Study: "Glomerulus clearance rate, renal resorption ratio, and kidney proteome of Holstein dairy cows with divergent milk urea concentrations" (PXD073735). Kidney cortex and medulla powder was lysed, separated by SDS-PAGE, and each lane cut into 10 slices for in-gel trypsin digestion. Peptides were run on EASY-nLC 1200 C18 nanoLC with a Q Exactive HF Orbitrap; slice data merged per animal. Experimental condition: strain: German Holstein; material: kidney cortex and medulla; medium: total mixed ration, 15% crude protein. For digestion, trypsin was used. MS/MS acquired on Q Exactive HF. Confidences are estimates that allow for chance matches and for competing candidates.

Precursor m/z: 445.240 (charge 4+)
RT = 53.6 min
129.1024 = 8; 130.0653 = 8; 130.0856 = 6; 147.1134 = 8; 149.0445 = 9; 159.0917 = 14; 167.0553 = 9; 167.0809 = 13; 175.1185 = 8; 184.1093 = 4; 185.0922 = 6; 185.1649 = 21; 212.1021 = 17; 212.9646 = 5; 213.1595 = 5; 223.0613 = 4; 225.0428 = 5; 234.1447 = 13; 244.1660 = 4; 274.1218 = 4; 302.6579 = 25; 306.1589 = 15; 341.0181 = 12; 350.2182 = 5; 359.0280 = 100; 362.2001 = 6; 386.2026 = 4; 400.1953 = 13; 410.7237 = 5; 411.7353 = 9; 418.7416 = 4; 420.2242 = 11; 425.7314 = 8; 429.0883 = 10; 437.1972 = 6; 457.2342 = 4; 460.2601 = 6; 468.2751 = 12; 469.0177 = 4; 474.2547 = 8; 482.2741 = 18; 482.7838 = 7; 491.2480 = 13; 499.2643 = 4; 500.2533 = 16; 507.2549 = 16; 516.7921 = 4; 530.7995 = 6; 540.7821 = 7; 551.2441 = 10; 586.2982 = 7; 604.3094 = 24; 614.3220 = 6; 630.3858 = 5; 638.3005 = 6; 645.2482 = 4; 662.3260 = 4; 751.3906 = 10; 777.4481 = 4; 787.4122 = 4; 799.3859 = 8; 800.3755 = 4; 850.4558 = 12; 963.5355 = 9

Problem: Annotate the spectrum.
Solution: y5++ at 302.6579 | y5 at 604.3094 | a2 at 185.1649 | b8++ at 482.2741 | y4 at 507.2549 | imm. W at 159.0917 | y2 at 234.1447 | b7 at 850.4558 | y3 at 420.2242 | b8 at 963.5355 | b7++ at 425.7314 | y1 at 147.1134 | y1-H2O at 129.1024 | y5-H2O at 586.2982 | b9++ at 530.7995 | y1-NH3 at 130.0856 | b2 at 213.1595 | b3 at 350.2182

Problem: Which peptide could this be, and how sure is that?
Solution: VIHKDWALPNPSWSK
Probability correct: 99%

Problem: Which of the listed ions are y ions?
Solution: y1, y2, y3, y4 and y5.